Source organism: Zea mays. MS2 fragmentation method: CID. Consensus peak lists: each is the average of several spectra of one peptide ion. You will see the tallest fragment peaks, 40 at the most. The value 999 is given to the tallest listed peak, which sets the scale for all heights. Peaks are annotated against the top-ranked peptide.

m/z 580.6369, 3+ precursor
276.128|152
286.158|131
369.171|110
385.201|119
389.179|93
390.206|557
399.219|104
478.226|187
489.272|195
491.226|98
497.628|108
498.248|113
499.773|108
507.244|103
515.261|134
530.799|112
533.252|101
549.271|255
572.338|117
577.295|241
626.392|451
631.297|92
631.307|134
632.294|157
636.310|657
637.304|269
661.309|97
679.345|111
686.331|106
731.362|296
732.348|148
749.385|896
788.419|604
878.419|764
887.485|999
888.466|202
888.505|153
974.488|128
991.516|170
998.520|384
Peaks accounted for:
- 478.226: b4
- 549.271: y4
- 577.295: b5
- 636.310: y5
- 637.304: y5 isotope
- 661.309: b6-NH3
- 731.362: b7-H2O
- 732.348: b7-NH3
- 749.385: b7
- 878.419: y7
- 974.488: b9-NH3
- 991.516: b9
Peptide: YSNIVTALELSNYPR (0.99)
Modifications: none; Formula: C78H122N20O25; Theoretical neutral mass: 1738.8890 Da; Bonds covered: 7 of 14; Order not fixed by the main ion series: Y1-I4, T6-A7, N12-R15